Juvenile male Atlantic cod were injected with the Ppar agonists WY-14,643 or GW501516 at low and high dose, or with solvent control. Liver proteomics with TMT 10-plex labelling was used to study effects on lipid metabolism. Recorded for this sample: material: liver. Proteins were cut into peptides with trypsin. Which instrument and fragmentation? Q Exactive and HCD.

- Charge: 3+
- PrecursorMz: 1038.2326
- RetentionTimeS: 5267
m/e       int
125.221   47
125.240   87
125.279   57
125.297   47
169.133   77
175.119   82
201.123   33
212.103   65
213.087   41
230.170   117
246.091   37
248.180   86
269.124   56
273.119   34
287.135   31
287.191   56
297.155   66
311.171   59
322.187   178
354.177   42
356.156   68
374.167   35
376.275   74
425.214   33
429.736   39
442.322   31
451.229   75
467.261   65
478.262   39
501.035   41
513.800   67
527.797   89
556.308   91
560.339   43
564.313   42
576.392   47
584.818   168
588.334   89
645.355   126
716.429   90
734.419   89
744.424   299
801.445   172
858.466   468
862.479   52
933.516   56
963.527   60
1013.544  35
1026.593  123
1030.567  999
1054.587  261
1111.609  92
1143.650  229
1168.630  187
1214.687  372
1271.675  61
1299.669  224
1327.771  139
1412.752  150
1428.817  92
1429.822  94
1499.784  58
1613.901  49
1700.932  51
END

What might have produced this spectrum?
[+229.1629]-GPGFGVGGPVGGMLSGQTIALPAQGLIEFR [near certain, 99%]

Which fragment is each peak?
y9 (1030.57), b8 (858.47), y11 (1214.69), b6 (744.42), b10 (1054.59), y10 (1143.65), b13 (1299.67), b12 (1168.63), y2 (322.19), b7 (801.45), b14 (1412.75), y12 (1327.77), b5 (645.36), a10 (1026.59), cleaved tag (230.17), y13 isotope (1429.82), b11 (1111.61), y13 (1428.82), a6 (716.43), b4 (588.33), y6 (734.42), y1 (175.12), y3 (451.23), internal PAQ (297.16), internal GGP (212.10), y8++ (467.26), a13 (1271.68), internal VGGP (311.17), b15 (1499.78), internal GQT-H2O (269.12), b1 (287.19), y8 (933.52), y7 (862.48), y16 (1700.93), y15 (1613.90), a4 (560.34), y4 (564.31), internal PAQG (354.18), internal GGM (246.09), y9-NH3 (1013.54), internal SGQT (374.17), internal SGQ (273.12), internal LS (201.12), internal GQT (287.14)

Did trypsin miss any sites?
The peptide contains none.

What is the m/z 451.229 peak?
At m/z 451.229 the ion is y3, which denotes the last 3 residues (EFR), charge 1+.

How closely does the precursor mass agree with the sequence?
The mass error is +0.6 ppm, as the calculated m/z is 1038.2320.

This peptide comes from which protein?
Purine rich element binding protein B (A0A8C5CX51), residues 157 to 186.